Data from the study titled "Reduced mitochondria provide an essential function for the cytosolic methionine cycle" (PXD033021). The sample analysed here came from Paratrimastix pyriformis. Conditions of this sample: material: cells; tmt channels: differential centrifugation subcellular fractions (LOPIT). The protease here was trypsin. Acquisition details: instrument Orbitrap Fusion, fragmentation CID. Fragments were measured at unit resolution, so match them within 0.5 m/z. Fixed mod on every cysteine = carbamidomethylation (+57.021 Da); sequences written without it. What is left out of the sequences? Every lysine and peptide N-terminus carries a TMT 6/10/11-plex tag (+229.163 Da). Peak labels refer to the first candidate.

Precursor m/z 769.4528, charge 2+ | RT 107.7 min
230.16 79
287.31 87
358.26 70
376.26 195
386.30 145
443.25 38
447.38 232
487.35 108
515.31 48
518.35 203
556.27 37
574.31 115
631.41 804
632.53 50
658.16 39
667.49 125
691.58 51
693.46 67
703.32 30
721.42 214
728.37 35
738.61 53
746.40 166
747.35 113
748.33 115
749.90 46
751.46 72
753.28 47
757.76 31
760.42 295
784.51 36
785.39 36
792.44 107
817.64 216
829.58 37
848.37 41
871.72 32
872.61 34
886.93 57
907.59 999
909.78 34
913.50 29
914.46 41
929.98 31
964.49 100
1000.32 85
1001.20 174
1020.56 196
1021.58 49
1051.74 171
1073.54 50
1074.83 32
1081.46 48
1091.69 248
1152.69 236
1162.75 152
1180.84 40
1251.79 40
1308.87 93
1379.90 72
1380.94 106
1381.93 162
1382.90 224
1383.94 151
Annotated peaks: [(376.26, "y1"), (447.38, "y2"), (518.35, "y3"), (631.41, "y4"), (746.40, "y5"), (817.64, "y6"), (964.49, "y7"), (1051.74, "y8"), (1152.69, "y9"), (1251.79, "y10"), (287.31, "b1"), (386.30, "b2"), (487.35, "b3"), (574.31, "b4"), (721.42, "b5"), (792.44, "b6"), (907.59, "b7"), (1020.56, "b8"), (1091.69, "b9"), (1162.75, "b10"), (728.37, "y5-18"), (556.27, "b4-18"), (703.32, "b5-18"), (1073.54, "b9-18"), (693.46, "a5"), (760.42, "precursor-18(2+)"), (632.53, "y4 13C"), (1021.58, "b8 13C")]
Assignment: GVTSFADLAAK - 0.99
Mods: only the fixed ones; Intensity explained: 68%; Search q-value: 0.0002; Protein: Glucokinase regulatory protein (PAPYR_9112, A0ABQ8UCW1); Protein positions: 595-605; Organism: Paratrimastix pyriformis; Observed mass: 1536.891 Da; Order taken from the database: none